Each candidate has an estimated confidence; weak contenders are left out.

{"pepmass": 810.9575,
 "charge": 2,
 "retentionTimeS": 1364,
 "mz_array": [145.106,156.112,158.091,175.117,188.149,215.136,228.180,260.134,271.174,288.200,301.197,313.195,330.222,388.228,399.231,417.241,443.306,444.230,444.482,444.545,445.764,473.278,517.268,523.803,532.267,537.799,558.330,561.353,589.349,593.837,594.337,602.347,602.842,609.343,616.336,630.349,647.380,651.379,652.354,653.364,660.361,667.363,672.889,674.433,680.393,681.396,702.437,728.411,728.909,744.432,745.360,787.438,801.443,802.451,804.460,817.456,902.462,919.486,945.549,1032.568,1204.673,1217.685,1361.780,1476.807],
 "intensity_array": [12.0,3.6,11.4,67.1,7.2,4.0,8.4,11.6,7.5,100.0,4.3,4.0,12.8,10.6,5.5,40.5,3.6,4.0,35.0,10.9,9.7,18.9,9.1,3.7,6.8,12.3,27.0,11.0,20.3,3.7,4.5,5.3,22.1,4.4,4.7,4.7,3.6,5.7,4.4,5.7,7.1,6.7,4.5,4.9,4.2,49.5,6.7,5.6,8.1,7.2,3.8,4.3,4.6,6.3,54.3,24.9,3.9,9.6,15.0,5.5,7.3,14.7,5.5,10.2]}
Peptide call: (itraq4)-DGK(itraq4)LDK(itraq4)DEIR
Assignment confidence: fairly confident, 90%
Monoisotopic mass: 1619.9208 Da; Precursor mass error: -12.6 ppm; Explained intensity: 71%; Neutral mass: 1619.900 Da
Peaks accounted for: whole tag at 145.11; y1-NH3 at 158.09; y1 at 175.12; b1 at 260.13; y2-NH3 at 271.17; y2 at 288.20; int(GK(itraq4)) at 330.22; int(DK(itraq4)) at 388.23; y3-H2O at 399.23; y3 at 417.24; int(GK(itraq4)L) at 443.31; int(K(itraq4)DE) at 517.27; y4 at 532.27; int(GK(itraq4)LD) at 558.33; a3 at 561.35; b3 at 589.35; b7-H2O 2+ at 593.84; b7-H2O 2+ 13C at 594.34; b7 2+ at 602.84; int(LDK(itraq4)D) at 616.34; int(K(itraq4)DEI) at 630.35; b8 2+ at 667.36; y9-NH3 2+ at 672.89; a4 at 674.43; y9 2+ at 681.40; b4 at 702.44; y5-NH3 at 787.44; parent-NH3 2+ at 802.45; y5 at 804.46; b5 at 817.46; y6-NH3 at 902.46; y6 at 919.49; y7 at 1032.57; b7 at 1204.67; y9 at 1361.78

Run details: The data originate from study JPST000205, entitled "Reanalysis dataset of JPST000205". Sample: Homo sapiens. Peptides were generated by digestion with trypsin. These spectra were measured on LTQ Orbitrap Velos.